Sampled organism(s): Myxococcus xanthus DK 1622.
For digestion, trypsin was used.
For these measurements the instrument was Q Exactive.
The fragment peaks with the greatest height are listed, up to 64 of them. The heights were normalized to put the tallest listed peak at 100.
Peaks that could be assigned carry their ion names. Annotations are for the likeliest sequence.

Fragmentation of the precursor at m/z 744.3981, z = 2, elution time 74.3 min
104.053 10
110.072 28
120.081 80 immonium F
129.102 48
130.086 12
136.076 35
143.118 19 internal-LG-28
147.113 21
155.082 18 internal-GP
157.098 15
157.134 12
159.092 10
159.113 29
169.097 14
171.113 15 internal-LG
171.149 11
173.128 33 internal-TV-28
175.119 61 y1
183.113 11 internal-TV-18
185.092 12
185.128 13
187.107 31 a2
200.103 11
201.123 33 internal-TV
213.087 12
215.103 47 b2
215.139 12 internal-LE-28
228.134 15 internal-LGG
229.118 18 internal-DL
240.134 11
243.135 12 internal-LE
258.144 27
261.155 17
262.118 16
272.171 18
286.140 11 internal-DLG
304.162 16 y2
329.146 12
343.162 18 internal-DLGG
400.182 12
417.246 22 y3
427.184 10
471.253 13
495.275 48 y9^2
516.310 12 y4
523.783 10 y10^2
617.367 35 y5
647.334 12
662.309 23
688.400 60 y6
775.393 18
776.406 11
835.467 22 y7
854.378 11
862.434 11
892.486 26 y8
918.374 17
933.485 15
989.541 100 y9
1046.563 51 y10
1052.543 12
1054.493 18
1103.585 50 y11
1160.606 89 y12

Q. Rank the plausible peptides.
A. VDLGGGPGFATVLER
Confidence: 0.99